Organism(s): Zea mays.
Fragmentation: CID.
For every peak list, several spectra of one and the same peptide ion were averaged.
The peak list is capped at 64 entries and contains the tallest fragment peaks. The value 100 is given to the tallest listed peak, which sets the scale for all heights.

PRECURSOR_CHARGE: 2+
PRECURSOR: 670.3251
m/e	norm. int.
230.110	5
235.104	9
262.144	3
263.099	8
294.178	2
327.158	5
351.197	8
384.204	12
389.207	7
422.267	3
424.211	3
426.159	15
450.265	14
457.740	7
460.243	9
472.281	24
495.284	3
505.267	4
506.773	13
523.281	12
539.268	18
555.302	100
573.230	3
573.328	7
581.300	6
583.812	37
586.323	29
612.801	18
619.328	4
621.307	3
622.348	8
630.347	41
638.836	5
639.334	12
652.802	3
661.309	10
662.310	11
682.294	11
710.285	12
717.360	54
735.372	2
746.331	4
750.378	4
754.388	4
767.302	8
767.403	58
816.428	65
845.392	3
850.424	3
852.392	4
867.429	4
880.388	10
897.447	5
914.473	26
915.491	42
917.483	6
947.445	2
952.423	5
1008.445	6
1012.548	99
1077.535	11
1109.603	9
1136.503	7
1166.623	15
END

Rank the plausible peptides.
{"DFYFHGLAGQGK": "99%"}

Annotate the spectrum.
235.104 (a2) | 263.099 (b2) | 384.204 (y8^2) | 389.207 (y4) | 426.159 (b3) | 457.740 (y9^2) | 460.243 (y5) | 539.268 (y10^2) | 573.230 (b4) | 573.328 (y6) | 612.801 (y11^2) | 630.347 (y7) | 661.309 (precursor-H2O^2) | 682.294 (a5) | 710.285 (b5) | 750.378 (y8-NH3) | 767.302 (b6) | 767.403 (y8) | 852.392 (a7) | 880.388 (b7) | 897.447 (y9-NH3) | 914.473 (y9) | 1008.445 (b9) | 1077.535 (y10) | 1136.503 (b10)

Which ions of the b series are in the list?
b2, b3, b4, b5, b6, b7, b9 and b10.

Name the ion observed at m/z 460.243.
The signal at m/z 460.243 corresponds to y5, namely the last 5 residues (AGQGK), charge 1+.